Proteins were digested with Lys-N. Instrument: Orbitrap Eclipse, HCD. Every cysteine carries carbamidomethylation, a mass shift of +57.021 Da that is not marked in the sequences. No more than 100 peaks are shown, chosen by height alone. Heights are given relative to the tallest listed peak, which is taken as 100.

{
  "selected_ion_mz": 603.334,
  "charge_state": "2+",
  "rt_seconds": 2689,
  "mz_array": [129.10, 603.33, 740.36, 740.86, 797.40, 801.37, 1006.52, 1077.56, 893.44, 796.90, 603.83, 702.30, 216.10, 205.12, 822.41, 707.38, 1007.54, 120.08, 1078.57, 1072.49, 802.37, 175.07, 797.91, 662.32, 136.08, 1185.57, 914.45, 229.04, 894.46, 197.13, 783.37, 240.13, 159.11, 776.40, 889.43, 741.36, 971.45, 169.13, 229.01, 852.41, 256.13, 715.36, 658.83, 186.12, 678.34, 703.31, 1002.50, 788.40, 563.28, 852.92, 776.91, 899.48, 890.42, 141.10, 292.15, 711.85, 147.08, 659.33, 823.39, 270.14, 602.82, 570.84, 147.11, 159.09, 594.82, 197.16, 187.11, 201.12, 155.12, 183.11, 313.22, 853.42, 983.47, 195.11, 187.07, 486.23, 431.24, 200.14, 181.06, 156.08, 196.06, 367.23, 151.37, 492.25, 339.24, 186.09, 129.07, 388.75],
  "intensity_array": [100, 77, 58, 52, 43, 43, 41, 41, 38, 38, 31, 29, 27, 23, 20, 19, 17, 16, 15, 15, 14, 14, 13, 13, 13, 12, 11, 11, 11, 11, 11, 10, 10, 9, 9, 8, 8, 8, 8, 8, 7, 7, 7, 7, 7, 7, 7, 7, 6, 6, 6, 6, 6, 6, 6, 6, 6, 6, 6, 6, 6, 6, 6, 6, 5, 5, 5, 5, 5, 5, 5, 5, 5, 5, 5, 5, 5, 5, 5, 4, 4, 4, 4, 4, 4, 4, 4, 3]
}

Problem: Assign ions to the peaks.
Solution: y_1 147.08, y_3 431.24, y_5 707.38, y_6 822.41, y_7 893.44, y_8 1006.52, y_9 1077.56, b_2 200.14, b_3 313.22, y_1-H2O 129.07, b_2-NH3 183.11, b_4-NH3 367.23, precursor-NH3²⁺ 594.82, immonium Y 136.08, y_9 13C 1078.57

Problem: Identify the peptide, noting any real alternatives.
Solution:
* KALADYIRQQ [0.99]

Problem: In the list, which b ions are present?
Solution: b2 and b3.

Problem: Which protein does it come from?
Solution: Endoplasmic reticulum resident protein 44 (ERP44, Q9BS26), residues 130 to 139.

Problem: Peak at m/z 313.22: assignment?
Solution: You are looking at b_3 at m/z 313.22, which corresponds to the first 3 residues (KAL), charge 1+.

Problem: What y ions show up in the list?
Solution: y1, y3, y5, y6, y7, y8 and y9.